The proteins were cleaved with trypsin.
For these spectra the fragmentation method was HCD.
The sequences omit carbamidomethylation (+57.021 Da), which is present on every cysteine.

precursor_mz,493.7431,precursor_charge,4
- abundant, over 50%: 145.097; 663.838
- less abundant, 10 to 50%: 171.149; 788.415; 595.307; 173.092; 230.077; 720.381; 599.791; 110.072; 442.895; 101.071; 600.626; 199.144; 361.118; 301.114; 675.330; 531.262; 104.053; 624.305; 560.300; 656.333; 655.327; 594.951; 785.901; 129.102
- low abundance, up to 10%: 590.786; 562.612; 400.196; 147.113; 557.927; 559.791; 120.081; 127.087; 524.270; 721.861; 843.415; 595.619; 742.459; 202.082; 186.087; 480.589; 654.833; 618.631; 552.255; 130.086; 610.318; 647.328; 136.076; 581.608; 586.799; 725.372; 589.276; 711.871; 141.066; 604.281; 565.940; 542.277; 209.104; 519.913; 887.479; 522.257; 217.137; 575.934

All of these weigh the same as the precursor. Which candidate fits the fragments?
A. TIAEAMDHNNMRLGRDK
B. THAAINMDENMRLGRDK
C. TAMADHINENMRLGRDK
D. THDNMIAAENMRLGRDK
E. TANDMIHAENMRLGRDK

Answer: E

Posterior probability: 99%
Interpreted peaks: imm. M 104.053 | imm. H 110.072 | y1-H2O 129.102 | y1-NH3 130.086 | a2 145.097 | y1 147.113 | b2 173.092 | internal-AN 186.087 | internal-ND-CO 202.082 | internal-HA 209.104 | internal-ND 230.077 | internal-AND 301.114 | internal-NDM 361.118 | y11 3+ 442.895 | y12 3+ 480.589 | y13 3+ 524.270 | y9 2+ 559.791 | y14 3+ 562.612 | y10-NH3 2+ 586.799 | y10 2+ 595.307 | y15 3+ 600.626 | y16 3+ 624.305 | y11-H2O 2+ 654.833 | y11-NH3 2+ 655.327 | y11 2+ 663.838 | y12-NH3 2+ 711.871 | y12 2+ 720.381 | y13 2+ 785.901 | y14 2+ 843.415